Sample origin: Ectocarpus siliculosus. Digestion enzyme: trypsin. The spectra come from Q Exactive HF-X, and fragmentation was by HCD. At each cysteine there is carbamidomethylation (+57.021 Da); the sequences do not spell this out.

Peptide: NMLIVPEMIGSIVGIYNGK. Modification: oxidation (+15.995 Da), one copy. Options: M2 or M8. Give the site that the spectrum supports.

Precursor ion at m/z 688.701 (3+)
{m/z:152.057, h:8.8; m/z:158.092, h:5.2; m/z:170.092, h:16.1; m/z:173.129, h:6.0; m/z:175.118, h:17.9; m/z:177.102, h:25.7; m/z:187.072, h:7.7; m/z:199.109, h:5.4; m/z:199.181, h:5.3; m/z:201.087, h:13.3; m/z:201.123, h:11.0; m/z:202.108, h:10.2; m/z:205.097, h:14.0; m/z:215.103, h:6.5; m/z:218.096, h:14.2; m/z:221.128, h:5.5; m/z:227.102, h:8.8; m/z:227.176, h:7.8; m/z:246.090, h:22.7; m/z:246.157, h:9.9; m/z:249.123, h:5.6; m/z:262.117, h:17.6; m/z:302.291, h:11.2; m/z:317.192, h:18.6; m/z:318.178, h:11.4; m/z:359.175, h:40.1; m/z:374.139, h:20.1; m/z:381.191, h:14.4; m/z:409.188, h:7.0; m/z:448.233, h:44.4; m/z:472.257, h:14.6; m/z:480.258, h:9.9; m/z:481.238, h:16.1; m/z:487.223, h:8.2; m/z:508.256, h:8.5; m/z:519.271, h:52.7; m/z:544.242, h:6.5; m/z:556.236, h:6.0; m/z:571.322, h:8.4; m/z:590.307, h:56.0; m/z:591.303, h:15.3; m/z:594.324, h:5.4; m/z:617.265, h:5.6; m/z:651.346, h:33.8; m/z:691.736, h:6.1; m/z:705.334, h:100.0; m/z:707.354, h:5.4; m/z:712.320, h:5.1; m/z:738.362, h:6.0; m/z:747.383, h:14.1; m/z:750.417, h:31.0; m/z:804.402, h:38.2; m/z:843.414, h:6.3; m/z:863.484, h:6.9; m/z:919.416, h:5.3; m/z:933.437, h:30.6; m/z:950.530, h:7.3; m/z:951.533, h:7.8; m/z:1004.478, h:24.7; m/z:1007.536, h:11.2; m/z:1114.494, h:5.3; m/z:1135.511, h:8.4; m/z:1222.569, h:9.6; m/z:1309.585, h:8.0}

Modified at M8: NMLIVPEM(ox)IGSIVGIYNGK. Modification at M8 explains b2 at 246.090, b3 at 359.175 and b4 at 472.257; modification at M2 does not.

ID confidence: confident
Fragment matches: a2 (218.096) | b2 (246.090) | y3 (318.178) | b3 (359.175) | int(PEM(ox)) (374.139) | b4 (472.257) | y4 (481.238) | int(PEM(ox)I) (487.223) | int(PEM(ox)IG) (544.242) | b5 (571.322) | y5 (594.324) | y6 (651.346) | y14(2+) (747.383) | y7 (750.417) | y8 (863.484) | y9 (950.530) | y9+i (951.533) | y10 (1007.536)